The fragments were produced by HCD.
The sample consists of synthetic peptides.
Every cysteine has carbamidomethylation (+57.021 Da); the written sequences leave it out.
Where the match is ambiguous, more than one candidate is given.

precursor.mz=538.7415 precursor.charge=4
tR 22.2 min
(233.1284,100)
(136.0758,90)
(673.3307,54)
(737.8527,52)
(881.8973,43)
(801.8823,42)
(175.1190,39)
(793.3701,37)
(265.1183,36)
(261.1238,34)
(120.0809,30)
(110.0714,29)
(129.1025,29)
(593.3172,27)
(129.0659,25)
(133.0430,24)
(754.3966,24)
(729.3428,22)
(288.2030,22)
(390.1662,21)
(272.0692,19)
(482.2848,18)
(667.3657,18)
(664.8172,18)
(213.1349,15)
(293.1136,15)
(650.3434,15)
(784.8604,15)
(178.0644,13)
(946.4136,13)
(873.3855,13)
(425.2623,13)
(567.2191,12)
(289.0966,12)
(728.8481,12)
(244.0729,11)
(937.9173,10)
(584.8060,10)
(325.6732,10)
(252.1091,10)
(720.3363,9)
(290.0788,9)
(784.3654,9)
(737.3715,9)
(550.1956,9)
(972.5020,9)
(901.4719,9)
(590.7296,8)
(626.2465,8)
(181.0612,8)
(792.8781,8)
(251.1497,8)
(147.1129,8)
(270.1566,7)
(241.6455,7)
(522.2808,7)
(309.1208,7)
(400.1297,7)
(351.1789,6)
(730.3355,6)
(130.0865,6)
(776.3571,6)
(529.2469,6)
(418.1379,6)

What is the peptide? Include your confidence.
PYECQECGRAFSQGGHLR
Confidence: 0.99
Alternatives: nothing close

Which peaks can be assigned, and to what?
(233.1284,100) [a2]
(136.0758,90) [immonium Y]
(673.3307,54) [y12^2]
(737.8527,52) [y13^2]
(881.8973,43) [y15^2]
(801.8823,42) [y14^2]
(175.1190,39) [y1]
(793.3701,37) [y14-NH3^2]
(265.1183,36) [internal YE-CO]
(261.1238,34) [b2]
(120.0809,30) [immonium F]
(110.0714,29) [immonium H]
(129.1025,29) [unknown]
(593.3172,27) [y11^2]
(129.0659,25) [unknown]
(133.0430,24) [immonium C(cam)]
(754.3966,24) [y7]
(729.3428,22) [y13-NH3^2]
(288.2030,22) [y2]
(390.1662,21) [b3]
(272.0692,19) [internal EC-H2O]
(482.2848,18) [y4]
(667.3657,18) [y6]
(664.8172,18) [y12-NH3^2]
(213.1349,15) [y3^2]
(293.1136,15) [internal YE]
(650.3434,15) [y6-NH3]
(784.8604,15) [unknown]
(178.0644,13) [unknown]
(946.4136,13) [y16^2]
(873.3855,13) [y15-NH3^2]
(425.2623,13) [y3]
(567.2191,12) [unknown]
(289.0966,12) [internal CQ]
(728.8481,12) [y13-H2O^2]
(244.0729,11) [unknown]
(937.9173,10) [unknown]
(584.8060,10) [y11-NH3^2]
(325.6732,10) [y6-NH3^2]
(252.1091,10) [internal GGH]
(720.3363,9) [unknown]
(290.0788,9) [internal EC]
(784.3654,9) [unknown]
(737.3715,9) [y7-NH3]
(550.1956,9) [b4]
(972.5020,9) [y9]
(901.4719,9) [y8]
(590.7296,8) [b9^2]
(626.2465,8) [b10^2]
(181.0612,8) [unknown]
(792.8781,8) [y14-H2O^2]
(251.1497,8) [internal HL]
(147.1129,8) [unknown]
(270.1566,7) [y5^2]
(241.6455,7) [y4^2]
(522.2808,7) [y5-NH3]
(309.1208,7) [unknown]
(400.1297,7) [internal ECQ-H2O]
(351.1789,6) [unknown]
(730.3355,6) [unknown]
(130.0865,6) [unknown]
(776.3571,6) [unknown]
(529.2469,6) [unknown]
(418.1379,6) [internal ECQ]

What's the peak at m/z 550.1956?
The peak at m/z 550.1956 is the ion b4, which here means the first 4 residues (PYEC), charge 1+.

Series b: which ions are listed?
b2, b3, b4, b9 and b10.

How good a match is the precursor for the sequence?
Using the theoretical m/z of 538.7416, one obtains an error of -0.3 ppm.